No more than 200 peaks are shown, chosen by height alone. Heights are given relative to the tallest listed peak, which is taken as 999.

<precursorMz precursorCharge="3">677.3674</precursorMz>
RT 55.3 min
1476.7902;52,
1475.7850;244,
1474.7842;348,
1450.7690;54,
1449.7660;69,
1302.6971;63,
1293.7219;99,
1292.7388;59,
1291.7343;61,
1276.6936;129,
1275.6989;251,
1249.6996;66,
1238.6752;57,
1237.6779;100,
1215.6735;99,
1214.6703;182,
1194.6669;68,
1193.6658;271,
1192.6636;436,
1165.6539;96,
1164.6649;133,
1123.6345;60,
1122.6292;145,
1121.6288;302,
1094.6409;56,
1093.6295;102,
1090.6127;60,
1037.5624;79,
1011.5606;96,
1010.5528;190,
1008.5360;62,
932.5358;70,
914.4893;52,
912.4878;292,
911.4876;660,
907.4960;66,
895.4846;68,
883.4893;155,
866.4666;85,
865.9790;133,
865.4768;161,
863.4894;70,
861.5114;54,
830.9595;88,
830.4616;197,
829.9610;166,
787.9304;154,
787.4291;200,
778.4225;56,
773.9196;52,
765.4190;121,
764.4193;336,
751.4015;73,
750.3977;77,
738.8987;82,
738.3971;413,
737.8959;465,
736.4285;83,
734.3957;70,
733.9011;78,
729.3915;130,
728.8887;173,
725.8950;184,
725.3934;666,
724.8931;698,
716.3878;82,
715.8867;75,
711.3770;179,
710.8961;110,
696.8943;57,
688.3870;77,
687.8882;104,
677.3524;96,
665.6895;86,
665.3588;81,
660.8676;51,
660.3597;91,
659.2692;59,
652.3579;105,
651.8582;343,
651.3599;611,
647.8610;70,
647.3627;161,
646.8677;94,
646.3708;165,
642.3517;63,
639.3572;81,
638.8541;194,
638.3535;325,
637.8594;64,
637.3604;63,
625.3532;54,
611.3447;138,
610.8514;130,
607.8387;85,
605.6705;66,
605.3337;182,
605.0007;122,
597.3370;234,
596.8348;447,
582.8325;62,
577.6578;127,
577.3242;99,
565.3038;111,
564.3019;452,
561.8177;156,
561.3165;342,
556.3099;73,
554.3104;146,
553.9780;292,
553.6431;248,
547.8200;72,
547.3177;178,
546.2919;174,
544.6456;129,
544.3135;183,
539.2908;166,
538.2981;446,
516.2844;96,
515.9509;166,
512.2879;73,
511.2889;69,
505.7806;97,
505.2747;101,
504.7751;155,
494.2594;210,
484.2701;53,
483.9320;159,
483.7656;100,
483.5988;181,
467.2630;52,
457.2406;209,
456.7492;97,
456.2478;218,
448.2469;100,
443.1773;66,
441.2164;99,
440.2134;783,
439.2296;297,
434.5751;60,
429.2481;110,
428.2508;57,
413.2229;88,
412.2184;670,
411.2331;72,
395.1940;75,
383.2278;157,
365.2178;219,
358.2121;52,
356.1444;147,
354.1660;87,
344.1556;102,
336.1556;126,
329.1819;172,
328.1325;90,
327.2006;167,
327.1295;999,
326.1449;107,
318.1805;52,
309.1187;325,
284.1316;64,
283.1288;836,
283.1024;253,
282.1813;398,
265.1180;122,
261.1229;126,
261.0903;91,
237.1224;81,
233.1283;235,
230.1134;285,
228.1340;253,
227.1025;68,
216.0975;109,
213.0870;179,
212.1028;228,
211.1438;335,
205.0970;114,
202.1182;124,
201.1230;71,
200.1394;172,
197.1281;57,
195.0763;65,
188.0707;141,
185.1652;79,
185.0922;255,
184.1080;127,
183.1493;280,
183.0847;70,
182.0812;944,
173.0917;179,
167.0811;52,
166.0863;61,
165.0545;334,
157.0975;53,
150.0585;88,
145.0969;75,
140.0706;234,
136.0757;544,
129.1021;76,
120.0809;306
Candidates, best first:
* QTNLVPYPRIHFPLATY 0.99
Mods: none
Precursor error: +0.9 ppm
Share of listed intensity explained: 52%
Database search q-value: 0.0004
Fragment annotation: y_1 182.0812, y_2 283.1288, y_3 354.1660, y_5 564.3019, y_6 711.3770, y_10 1214.6703, y_10++ 607.8387, y_12 1474.7842, y_12++ 737.8959, y_13++ 787.4291, b_2 230.1134, b_3 344.1556, b_4 457.2406, b_5 556.3099, b_11++ 660.3597, b_12++ 733.9011, y_2-H2O 265.1180, y_3-H2O 336.1556, y_5-H2O 546.2919, y_12-H2O++ 728.8887, y_13-H2O++ 778.4225, b_2-H2O 212.1028, b_2-NH3 213.0870, b_3-H2O 326.1449, b_3-NH3 327.1295, b_4-H2O 439.2296, b_4-NH3 440.2134, b_5-H2O 538.2981, b_10-H2O++ 582.8325, b_11-NH3 1302.6971, b_11-H2O++ 651.3599, b_12-NH3 1449.7660, b_12-H2O++ 724.8931, b_13-NH3++ 773.9196, b_14-H2O++ 829.9610, b_14-NH3++ 830.4616, b_15-H2O++ 865.4768, a_2 202.1182, a_4 429.2481, int AT-CO 145.0969, int AT 173.0917, int PL-CO 183.1493, int VP 197.1281, int NL-CO 200.1394, int PL 211.1438, int TN 216.0975, int NL 228.1340, int PY-CO 233.1283, int PY 261.1229, int PLA 282.1813, int NLV 327.2006, int TNL 329.1819, int FPL 358.2121, int PLAT 383.2278, int TNLV 428.2508, int PYPRIH 764.4193, imm F 120.0809, imm Y 136.0757, y_1 iso1 183.0847, y_2 iso1 284.1316, b_3-NH3 iso1 328.1325, b_4-NH3 iso1 441.2164, y_5 iso1 565.3038, b_11-H2O++ iso1 651.8582, b_11-H2O++ iso2 652.3579, b_11++ iso1 660.8676, b_12-H2O++ iso1 725.3934, b_12-H2O++ iso2 725.8950, y_12-H2O++ iso1 729.3915, y_12++ iso1 738.3971, y_12++ iso2 738.8987, int PYPRIH iso1 765.4190, y_13++ iso1 787.9304, b_14-NH3++ iso1 830.9595, b_15-H2O++ iso1 865.9790, y_10 iso1 1215.6735, b_12-NH3 iso1 1450.7690, y_12 iso1 1475.7850, y_12 iso2 1476.7902

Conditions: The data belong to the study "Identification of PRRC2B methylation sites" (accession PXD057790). Sample organism: Homo sapiens. Anti-HA immunoprecipitation from HEK 293T cells; S-trap digestion with chymotrypsin, reduction and alkylation, Oasis HLB cleanup; nanoAcquity nanoLC on Q Exactive Plus, DDA Top10; Proteome Discoverer search for arginine methylation. The protease here was chymotrypsin. Note that fragmentation was by HCD.